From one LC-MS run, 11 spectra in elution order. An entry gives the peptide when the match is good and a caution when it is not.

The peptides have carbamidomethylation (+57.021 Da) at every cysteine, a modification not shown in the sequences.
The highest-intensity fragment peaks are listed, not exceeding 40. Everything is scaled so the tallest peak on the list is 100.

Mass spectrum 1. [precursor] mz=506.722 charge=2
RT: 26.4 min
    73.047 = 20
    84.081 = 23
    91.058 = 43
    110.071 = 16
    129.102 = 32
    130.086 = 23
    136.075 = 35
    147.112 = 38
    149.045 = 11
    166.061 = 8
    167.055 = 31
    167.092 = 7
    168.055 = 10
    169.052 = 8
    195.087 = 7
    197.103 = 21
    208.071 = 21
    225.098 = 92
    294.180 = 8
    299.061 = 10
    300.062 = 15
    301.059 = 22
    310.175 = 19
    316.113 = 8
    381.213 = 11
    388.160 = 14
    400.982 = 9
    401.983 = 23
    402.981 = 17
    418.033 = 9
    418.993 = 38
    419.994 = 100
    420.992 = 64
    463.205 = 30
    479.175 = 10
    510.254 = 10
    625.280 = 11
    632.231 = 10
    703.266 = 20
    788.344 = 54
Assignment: SHYDEAYK [very strong]
Modified residues: none
Matched peaks:
| m/z | ion |
|---|---|
| 147.11 | y1+ |
| 310.18 | y2+ |
| 381.21 | y3+ |
| 510.25 | y4+ |
| 625.28 | y5+ |
| 788.34 | y6+ |
| 463.21 | y7++ |
| 225.10 | b2+ |
| 388.16 | b3+ |
| 632.23 | b5+ |
| 703.27 | b6+ |
| 129.10 | y1-H2O+ |
| 130.09 | y1-NH3+ |
| 197.10 | a2+ |
| 316.11 | int DEA |
| 479.18 | int YDEA |
| 84.08 | K-NH3 immonium |
| 110.07 | H immonium |
| 136.08 | Y immonium |

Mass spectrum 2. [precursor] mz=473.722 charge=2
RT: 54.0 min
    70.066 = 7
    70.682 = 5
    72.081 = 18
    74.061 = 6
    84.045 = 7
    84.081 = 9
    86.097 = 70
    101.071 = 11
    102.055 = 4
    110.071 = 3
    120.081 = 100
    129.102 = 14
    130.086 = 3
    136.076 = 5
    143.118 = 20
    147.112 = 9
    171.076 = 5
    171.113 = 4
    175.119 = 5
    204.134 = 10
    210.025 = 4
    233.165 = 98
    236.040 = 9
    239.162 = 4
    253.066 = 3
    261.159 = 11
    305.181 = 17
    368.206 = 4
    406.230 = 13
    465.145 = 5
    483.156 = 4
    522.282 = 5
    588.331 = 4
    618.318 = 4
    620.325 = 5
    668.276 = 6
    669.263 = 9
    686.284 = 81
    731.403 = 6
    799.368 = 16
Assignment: no peptide assigned

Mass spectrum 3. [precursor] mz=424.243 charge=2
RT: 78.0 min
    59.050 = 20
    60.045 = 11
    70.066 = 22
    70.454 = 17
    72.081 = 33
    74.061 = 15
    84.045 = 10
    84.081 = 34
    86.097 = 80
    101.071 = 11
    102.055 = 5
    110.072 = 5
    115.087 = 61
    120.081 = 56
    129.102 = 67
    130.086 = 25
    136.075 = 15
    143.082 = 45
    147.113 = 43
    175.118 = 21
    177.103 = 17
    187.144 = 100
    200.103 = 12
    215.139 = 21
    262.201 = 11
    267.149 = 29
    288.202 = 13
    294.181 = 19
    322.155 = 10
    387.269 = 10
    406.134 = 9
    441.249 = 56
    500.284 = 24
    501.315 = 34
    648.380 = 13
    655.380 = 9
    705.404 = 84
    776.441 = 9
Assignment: AAGFNVLR [very strong]
Modified residues: none
Matched peaks:
| m/z | ion |
|---|---|
| 175.12 | y1+ |
| 288.20 | y2+ |
| 387.27 | y3+ |
| 501.32 | y4+ |
| 648.38 | y5+ |
| 705.40 | y6+ |
| 776.44 | y7+ |
| 143.08 | b2+ |
| 200.10 | b3+ |
| 115.09 | a2+ |
| 72.08 | V immonium |
| 86.10 | L/I immonium |
| 120.08 | F immonium |

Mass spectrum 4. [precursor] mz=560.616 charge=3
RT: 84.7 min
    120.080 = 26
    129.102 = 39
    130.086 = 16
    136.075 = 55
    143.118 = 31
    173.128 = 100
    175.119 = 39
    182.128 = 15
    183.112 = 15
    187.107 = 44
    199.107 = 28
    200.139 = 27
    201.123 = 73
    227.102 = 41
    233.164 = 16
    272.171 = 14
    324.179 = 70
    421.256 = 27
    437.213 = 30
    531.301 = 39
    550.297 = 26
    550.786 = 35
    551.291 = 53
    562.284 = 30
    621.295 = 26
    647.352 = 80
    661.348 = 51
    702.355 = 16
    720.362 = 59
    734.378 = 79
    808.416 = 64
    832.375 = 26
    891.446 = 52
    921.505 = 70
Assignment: AVEHPSVPESPEFVR [very strong]
Modified residues: none
Matched peaks:
| m/z | ion |
|---|---|
| 175.12 | y1+ |
| 421.26 | y3+ |
| 550.30 | y4+ |
| 647.35 | y5+ |
| 324.18 | y5++ |
| 734.38 | y6+ |
| 437.21 | b4+ |
| 621.30 | b6+ |
| 720.36 | b7+ |
| 702.36 | b7-H2O+ |
| 143.12 | a2+ |
| 120.08 | F immonium |

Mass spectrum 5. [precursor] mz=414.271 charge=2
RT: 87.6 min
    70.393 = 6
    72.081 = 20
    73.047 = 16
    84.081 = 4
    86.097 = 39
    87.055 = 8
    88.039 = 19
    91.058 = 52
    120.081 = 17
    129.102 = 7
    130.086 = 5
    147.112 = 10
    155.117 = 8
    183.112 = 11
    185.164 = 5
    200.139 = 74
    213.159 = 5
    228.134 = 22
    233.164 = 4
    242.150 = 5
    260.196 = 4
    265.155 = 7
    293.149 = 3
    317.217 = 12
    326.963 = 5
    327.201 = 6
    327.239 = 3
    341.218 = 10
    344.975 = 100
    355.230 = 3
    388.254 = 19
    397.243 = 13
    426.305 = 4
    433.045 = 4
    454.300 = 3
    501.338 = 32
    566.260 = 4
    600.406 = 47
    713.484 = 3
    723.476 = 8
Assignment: NLVLAGIK [very strong]
Modified residues: none
Matched peaks:
| m/z | ion |
|---|---|
| 147.11 | y1+ |
| 260.20 | y2+ |
| 317.22 | y3+ |
| 388.25 | y4+ |
| 501.34 | y5+ |
| 600.41 | y6+ |
| 713.48 | y7+ |
| 228.13 | b2+ |
| 327.20 | b3+ |
| 129.10 | y1-H2O+ |
| 130.09 | y1-NH3+ |
| 87.06 | a1+ |
| 200.14 | a2+ |
| 185.16 | int LV-CO |
| 213.16 | int LV |
| 242.15 | int LAG |
| 341.22 | int VLAG |
| 355.23 | int LAGI |
| 72.08 | V immonium |
| 84.08 | K-NH3 immonium |
| 86.10 | L/I immonium |

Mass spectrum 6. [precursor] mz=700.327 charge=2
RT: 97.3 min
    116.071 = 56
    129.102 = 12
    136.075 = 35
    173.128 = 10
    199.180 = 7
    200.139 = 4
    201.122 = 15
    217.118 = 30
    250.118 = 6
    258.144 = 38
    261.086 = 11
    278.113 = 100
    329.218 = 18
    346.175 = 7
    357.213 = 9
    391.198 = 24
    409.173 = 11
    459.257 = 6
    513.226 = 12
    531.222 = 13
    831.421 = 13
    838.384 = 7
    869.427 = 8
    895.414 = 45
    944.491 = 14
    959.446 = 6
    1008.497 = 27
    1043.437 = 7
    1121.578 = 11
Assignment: SLGVPAGEASPGCTP [strong]
Modified residues: only the fixed ones
Matched peaks:
| m/z | ion |
|---|---|
| 116.07 | y1+ |
| 217.12 | y2+ |
| 531.22 | y5+ |
| 1043.44 | y11+ |
| 201.12 | b2+ |
| 258.14 | b3+ |
| 357.21 | b4+ |
| 869.43 | b10+ |
| 173.13 | a2+ |
| 329.22 | a4+ |
| 513.23 | int PAGEAS |
Likely co-fragmented peptide: YNILGTNTIM(+15.99)DK/2 at m/z 699.85, with b2+ 278.11, b3+ 391.20, y3+ 409.17, y8+ 895.41, y9+ 1008.50, y10+ 1121.58

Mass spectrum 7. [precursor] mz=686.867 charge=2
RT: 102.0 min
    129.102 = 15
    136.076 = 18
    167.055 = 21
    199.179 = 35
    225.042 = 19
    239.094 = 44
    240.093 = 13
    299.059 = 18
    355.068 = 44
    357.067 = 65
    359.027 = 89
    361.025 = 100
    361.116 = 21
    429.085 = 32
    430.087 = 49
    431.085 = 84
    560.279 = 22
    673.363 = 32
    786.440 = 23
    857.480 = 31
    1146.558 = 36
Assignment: LICEALIEQGAR [strong]
Modified residues: only the fixed ones
Matched peaks:
| m/z | ion |
|---|---|
| 560.28 | y5+ |
| 673.36 | y6+ |
| 786.44 | y7+ |
| 857.48 | y8+ |
| 1146.56 | y10+ |
| 199.18 | a2+ |
| 361.12 | int CEA |

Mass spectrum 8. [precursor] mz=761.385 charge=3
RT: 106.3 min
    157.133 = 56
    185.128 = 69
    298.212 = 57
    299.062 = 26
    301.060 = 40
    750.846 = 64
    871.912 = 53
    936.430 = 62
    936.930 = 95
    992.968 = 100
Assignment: ALILEEIAIDCHNKETEQR [strong]
Modified residues: only the fixed ones
Matched peaks:
| m/z | ion |
|---|---|
| 750.85 | y12++ |
| 871.91 | y14++ |
| 936.43 | y15++ |
| 992.97 | y16++ |
| 185.13 | b2+ |
| 298.21 | b3+ |
| 157.13 | a2+ |
| 936.93 | y15++ 13C |

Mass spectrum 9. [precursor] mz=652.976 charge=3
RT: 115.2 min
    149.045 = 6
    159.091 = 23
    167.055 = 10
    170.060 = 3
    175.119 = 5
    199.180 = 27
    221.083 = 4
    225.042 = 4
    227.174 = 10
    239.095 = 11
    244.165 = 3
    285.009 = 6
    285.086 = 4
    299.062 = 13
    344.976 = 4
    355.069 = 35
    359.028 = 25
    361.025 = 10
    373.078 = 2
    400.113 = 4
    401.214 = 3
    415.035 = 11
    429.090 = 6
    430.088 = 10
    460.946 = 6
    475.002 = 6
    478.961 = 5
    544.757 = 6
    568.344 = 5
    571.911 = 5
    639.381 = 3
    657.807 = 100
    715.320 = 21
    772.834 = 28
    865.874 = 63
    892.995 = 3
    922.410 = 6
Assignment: LLWDDPECEIERPER [very strong]
Modified residues: only the fixed ones
Matched peaks:
| m/z | ion |
|---|---|
| 175.12 | y1+ |
| 401.21 | y3+ |
| 544.76 | y8++ |
| 657.81 | y10++ |
| 715.32 | y11++ |
| 772.83 | y12++ |
| 865.87 | y13++ |
| 922.41 | y14++ |
| 227.17 | b2+ |
| 199.18 | a2+ |
| 159.09 | W immonium |

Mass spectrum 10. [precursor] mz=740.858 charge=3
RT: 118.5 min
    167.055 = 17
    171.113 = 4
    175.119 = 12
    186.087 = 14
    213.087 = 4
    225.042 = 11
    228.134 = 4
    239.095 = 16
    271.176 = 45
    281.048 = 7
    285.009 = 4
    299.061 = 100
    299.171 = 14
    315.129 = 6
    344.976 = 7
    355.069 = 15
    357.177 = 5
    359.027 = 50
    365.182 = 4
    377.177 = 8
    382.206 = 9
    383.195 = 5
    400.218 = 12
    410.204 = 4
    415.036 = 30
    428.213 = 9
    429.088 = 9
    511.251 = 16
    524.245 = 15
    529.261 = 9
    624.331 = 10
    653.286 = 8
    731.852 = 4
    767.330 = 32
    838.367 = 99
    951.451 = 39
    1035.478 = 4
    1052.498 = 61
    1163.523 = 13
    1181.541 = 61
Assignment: none found

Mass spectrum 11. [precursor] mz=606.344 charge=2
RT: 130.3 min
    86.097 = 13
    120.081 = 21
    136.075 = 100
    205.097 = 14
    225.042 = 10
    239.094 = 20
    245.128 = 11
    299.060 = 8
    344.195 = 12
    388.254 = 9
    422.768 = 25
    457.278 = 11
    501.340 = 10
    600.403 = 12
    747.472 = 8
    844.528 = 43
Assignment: FGYPFVIIAGK [very strong]
Modified residues: none
Matched peaks:
| m/z | ion |
|---|---|
| 388.25 | y4+ |
| 501.34 | y5+ |
| 600.40 | y6+ |
| 747.47 | y7+ |
| 844.53 | y8+ |
| 422.77 | y8++ |
| 205.10 | b2+ |
| 245.13 | int PF |
| 344.20 | int PFV |
| 457.28 | int PFVI |
| 86.10 | L/I immonium |
| 120.08 | F immonium |
| 136.08 | Y immonium |

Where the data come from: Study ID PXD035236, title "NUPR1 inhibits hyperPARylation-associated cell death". This one is from Homo sapiens. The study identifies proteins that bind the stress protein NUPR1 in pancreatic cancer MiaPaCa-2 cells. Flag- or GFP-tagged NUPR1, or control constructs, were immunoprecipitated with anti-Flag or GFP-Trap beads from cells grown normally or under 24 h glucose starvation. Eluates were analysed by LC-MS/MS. Experimental condition: strain: MiaPaCa-2; material: cell lysate immunoprecipitate; treatment: control (complete DMEM); time: 24 h; extract: anti-GFP immunoprecipitation (GFP-Trap). Digestion: trypsin. Measured on Q Exactive Plus (HCD).